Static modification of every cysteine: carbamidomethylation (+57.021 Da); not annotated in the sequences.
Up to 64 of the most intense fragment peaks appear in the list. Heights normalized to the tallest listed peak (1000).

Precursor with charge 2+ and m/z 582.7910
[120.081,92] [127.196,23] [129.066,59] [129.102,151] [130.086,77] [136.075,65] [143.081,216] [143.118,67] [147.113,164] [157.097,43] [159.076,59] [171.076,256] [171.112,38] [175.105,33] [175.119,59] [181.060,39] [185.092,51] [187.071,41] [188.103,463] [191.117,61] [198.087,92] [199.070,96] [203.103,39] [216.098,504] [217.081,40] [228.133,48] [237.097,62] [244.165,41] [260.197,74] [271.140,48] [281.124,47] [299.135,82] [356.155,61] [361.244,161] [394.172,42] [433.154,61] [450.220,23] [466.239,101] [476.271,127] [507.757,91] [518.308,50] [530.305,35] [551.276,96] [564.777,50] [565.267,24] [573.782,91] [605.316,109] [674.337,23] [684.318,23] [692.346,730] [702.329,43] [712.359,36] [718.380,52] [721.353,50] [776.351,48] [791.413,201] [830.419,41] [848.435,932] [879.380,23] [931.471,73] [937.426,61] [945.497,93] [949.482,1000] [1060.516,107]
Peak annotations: 147.113 [y1 +K], 260.197 [y2 +L], 361.244 [y3 +T], 476.271 [y4 +D], 605.316 [y5 +E], 692.346 [y6 +S], 791.413 [y7 +V], 848.435 [y8 +G], 949.482 [y9 +T], 216.098 [b2 +NT], 129.102 [y1-H2O], 130.086 [y1-NH3], 674.337 [y6-H2O], 830.419 [y8-H2O], 931.471 [y9-H2O], 466.239 [y9-H2O^2], 198.087 [b2-H2O], 199.070 [b2-NH3], 299.135 [b3-H2O], 356.155 [b4-H2O], 188.103 [a2], 573.782 [precursor-H2O^2], 157.097 [int(GV)], 159.076 [int(TG)], 185.092 [int(TT-H2O)], 203.103 [int(TT)], 217.081 [int(SE)], 433.154 [int(SEDT)]
Ranking:
1. NTTGVSEDTLK, 99%
PTMs: none | Calculated monoisotopic mass: 1163.5670 Da | Error: +0.4 ppm | Intensity explained: 72% | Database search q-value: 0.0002 | From protein: Spectrin alpha chain, non-erythrocytic 1 (Sptan1, A0A2B4S4N9) | Organism: Stylophora pistillata | Order not shown by the fragments: N1-T2

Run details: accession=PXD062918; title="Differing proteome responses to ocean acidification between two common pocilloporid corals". Taxon: Stylophora pistillata. The sample: material: whole body tissue; treatment: seawater pCO2 ~480 ppm (control); time: 62 days; medium: seawater at 28 C; method: Q Exactive HF, label-free. Proteins were proteolysed with trypsin. Peptide fragmentation: HCD.